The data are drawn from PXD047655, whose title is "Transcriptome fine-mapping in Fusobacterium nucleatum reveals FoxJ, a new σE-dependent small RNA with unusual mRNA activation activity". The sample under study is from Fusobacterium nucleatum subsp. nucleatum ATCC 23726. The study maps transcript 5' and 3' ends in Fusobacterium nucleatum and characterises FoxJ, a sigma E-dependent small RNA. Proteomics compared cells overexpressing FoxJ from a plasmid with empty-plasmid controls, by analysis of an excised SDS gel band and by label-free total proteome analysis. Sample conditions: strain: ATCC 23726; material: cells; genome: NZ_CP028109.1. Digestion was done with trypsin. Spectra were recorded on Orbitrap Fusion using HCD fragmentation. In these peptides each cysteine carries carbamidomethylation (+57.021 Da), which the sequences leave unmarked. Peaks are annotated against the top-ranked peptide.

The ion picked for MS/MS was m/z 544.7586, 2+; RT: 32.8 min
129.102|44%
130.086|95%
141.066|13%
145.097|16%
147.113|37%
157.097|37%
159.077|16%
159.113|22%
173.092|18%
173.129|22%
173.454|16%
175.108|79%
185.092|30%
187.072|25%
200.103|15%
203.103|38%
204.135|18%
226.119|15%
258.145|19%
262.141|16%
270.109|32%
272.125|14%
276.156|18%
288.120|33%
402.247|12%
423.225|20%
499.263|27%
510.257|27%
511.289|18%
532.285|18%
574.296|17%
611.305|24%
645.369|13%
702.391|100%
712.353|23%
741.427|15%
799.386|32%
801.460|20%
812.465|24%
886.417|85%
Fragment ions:
y1-H2O 129.10
y1-NH3 130.09
y1 147.11
a2 175.11
b2-H2O 185.09
b2 203.10
y2-H2O 258.15
a3 262.14
b3-H2O 272.13
y2 276.16
y3 423.23
y4 510.26
y5 611.31
y6 712.35
y7 799.39
y8 886.42
Possible sequences:
1. TTSSTTSFEK 99%
PTMs: none | Chemical formula: C45H73N11O20 | Calculated mass: 1087.5033 Da | Mass error: -0.6 ppm | Matched intensity: 52% | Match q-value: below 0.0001 | Protein match: MORN repeat protein (HMPREF0397_0885, D5RCF0) | Position in protein: 47-56 | Measured neutral mass: 1087.503 Da | Order taken from the database: none